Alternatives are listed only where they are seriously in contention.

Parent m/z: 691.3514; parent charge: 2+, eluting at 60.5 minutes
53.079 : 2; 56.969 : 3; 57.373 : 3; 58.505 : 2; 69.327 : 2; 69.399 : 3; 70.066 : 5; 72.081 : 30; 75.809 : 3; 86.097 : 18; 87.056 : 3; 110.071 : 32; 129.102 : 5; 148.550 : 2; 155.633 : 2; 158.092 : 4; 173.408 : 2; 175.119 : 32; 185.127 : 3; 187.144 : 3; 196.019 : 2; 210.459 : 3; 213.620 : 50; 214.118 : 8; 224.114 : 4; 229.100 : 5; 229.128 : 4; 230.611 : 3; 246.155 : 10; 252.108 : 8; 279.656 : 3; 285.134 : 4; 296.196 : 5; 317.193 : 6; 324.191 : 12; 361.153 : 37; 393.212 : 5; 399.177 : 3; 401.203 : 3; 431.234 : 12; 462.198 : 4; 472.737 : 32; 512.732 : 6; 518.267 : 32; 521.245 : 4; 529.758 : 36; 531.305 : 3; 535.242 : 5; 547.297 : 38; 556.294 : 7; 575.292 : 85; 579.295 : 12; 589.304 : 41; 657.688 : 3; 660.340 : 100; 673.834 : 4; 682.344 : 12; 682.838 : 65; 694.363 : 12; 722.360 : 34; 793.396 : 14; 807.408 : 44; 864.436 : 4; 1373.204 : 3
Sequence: [-17.0265]-QLVNHFAASNAAR (0.99)
Modifications: cyclisation to pyroglutamate on the N-terminus; Calculated monoisotopic mass: 1380.6898 Da; Intensity explained: 80%; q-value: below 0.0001; Protein match: 6-phosphogluconolactonase (CNAG_01216, J9VKE5); Protein positions: 127-139; Species: Cryptococcus neoformans; Observed mass: 1380.688 Da; Stretches of unproven order: Q1-L2
Peaks accounted for: 660.340 y7, 575.292 b5, 682.838 prec-17(2+), 807.408 y8, 589.304 y6, 547.297 a5, 529.758 y10(2+), 722.360 b6, 110.071 immonium H, 175.119 y1, 518.267 y5, 472.737 y9(2+), 72.081 immonium V, 86.097 immonium L/I, 793.396 b7, 431.234 y4, 682.344 prec-18(2+), 694.363 a6, 579.295 y11(2+), 324.191 b3, 246.155 y2, 252.108 NH internal, 214.118 VN internal, 317.193 y3, 296.196 a3, 224.114 NH-28 internal, 864.436 b8, 229.128 y2-17, 158.092 y1-17, 285.134 HF internal, 521.245 y10-17(2+), 399.177 NHF internal, 87.056 immonium N

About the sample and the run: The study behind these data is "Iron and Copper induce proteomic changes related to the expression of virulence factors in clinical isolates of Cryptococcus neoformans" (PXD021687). The sample analysed here came from Cryptococcus neoformans VNI. Recorded for this sample: strain: clinical isolate 2807 (VNI); material: cytoplasmic protein extract of yeast cells; medium: minimal medium. For digestion, trypsin was used. Source instrument: Q Exactive HF.